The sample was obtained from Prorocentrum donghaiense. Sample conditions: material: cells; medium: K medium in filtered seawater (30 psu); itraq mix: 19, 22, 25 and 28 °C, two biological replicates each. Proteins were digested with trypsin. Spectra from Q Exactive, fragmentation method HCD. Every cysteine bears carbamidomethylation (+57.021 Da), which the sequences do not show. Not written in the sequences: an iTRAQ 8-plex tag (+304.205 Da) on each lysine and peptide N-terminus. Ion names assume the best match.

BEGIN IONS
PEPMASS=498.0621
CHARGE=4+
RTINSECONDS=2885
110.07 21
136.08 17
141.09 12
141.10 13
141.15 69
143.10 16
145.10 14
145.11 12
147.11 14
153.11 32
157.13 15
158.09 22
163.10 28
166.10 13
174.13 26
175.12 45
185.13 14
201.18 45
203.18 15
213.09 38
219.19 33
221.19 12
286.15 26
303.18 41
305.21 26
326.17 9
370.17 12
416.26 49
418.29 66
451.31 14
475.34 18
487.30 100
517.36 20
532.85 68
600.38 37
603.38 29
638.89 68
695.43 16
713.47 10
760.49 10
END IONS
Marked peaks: 175.12 -> y_1 +R | 303.18 -> y_3 +GA | 416.26 -> y_4 +L | 487.30 -> y_5 +A | 600.38 -> y_6 +L | 713.47 -> y_7 +L | 418.29 -> b_1 +L | 517.36 -> b_2 +V | 475.34 -> b_3²⁺ +K | 532.85 -> b_4²⁺ +D | 638.89 -> b_6²⁺ +PD | 695.43 -> b_7²⁺ +L | 158.09 -> y_1-NH3 | 286.15 -> y_3-NH3 | 157.13 -> internal LA-CO | 185.13 -> internal LA | 213.09 -> internal DP | 326.17 -> internal PDL | 305.21 -> whole tag
Suggested sequence: LVKDPDLLALGAR
Est. probability: 99%
Modifications: only the fixed ones
Formula: C76[13C]14H157N23[15N]2O24
Calculated mass: 1988.2244 Da
Error: -2.5 ppm
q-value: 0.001
Protein: phosphoenolpyruvate carboxylase (PCOR1329_LOCUS59042, A0ABN9VP32)
Residues: 883-895
Measured neutral mass: 1988.219 Da
Stretches of unproven order: P5-D6, G11-A12